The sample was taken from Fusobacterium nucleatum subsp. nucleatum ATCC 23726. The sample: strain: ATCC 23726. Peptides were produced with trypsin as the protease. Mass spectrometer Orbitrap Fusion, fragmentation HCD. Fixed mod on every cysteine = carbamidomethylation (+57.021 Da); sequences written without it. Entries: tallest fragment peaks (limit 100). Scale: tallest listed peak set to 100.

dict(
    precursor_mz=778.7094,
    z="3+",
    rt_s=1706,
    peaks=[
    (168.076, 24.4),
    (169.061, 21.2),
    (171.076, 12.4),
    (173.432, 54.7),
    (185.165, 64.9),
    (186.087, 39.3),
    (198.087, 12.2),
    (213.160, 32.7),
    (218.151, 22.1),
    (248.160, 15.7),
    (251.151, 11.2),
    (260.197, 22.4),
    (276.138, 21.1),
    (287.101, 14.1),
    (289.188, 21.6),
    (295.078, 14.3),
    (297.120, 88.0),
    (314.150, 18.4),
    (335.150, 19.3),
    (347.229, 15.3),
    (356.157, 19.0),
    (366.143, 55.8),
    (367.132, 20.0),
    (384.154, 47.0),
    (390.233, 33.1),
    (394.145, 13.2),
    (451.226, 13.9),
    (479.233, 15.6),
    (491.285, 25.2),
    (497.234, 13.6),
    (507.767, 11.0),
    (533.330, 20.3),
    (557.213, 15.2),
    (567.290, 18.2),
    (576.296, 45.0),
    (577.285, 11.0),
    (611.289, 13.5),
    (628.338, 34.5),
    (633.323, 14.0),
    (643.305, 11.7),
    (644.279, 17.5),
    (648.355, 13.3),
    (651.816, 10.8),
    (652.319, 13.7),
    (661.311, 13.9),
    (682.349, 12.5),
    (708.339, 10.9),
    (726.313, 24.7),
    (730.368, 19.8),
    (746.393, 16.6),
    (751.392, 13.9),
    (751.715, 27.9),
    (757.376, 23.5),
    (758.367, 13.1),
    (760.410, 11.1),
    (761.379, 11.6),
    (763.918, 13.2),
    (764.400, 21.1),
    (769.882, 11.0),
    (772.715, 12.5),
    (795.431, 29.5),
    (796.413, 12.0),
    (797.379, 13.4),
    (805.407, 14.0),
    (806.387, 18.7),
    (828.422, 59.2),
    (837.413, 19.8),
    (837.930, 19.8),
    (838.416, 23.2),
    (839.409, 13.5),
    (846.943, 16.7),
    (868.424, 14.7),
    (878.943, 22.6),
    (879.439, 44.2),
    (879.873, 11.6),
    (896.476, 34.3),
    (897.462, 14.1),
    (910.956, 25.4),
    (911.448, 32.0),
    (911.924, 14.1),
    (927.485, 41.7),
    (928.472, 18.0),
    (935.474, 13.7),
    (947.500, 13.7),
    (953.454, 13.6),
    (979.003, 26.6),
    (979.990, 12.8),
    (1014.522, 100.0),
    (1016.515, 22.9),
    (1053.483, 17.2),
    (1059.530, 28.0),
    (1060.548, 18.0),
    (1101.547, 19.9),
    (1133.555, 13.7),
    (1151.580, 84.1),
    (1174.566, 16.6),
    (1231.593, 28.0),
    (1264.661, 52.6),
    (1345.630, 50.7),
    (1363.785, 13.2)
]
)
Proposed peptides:
1. QGQSLM[Oxidation]M[Oxidation]YVIHSVAEHTTAAK	0.99
Elemental formula: C99H160N28O33S2
Calculated monoisotopic mass: 2333.1144 Da
Precursor mass error: -3.4 ppm
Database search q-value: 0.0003
Organism: Fusobacterium nucleatum
Measured neutral mass: 2333.106 Da
Order taken from the database: Q1-G2, S4-M6, M7-V9, A20-K21
Explained peaks: 168.076 (b2-H2O), 169.061 (b2-NH3), 186.087 (b2), 218.151 (y2), 289.188 (y3), 297.120 (b3-NH3), 314.150 (b3), 384.154 (b4-NH3), 390.233 (y4), 491.285 (y5), 497.234 (b5-NH3), 507.767 (y10^2+), 557.213 (M[Oxidation]M[Oxidation]YV internal), 567.290 (y11-H2O^2+), 576.296 (y11^2+), 628.338 (y6), 644.279 (b6-NH3), 661.311 (b6), 757.376 (y7), 772.715 (precursor-H2O^3+), 828.422 (y8), 837.413 (y15^2+), 927.485 (y9), 1014.522 (y10), 1133.555 (y11-H2O), 1151.580 (y11), 1264.661 (y12)